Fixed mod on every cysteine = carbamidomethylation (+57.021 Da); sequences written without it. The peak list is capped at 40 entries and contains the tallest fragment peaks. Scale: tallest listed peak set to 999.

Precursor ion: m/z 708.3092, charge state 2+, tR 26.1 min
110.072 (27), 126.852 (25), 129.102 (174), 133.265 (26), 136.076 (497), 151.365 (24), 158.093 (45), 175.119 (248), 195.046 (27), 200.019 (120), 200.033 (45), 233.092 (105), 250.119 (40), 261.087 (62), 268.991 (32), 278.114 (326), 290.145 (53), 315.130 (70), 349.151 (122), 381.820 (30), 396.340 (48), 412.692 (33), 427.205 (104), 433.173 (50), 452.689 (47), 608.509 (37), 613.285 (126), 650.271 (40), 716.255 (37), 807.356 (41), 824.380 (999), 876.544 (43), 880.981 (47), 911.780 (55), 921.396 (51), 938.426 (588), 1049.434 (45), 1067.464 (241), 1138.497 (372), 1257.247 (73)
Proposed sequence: YNAENPNWHDR, probability 0.99
Mods: none; Error: +1.7 ppm; Intensity explained: 79%; Bond coverage: 8 of 10; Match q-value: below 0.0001; From protein: Transketolase (tkt, A0A0B7GWP7)
Fragment annotation: imm H = 110.072; imm Y = 136.076; y1-NH3 = 158.093; y1 = 175.119; a2 = 250.119; b2-NH3 = 261.087; b2 = 278.114; y2 = 290.145; internal-NAE = 315.130; b3 = 349.151; y6(2+) = 412.692; y3 = 427.205; y4 = 613.285; internal-PNWHD = 650.271; y6-NH3 = 807.356; y6 = 824.380; y7-NH3 = 921.396; y7 = 938.426; y8 = 1067.464; y9 = 1138.497

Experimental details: Protease used: trypsin. The peptides were measured on Q Exactive.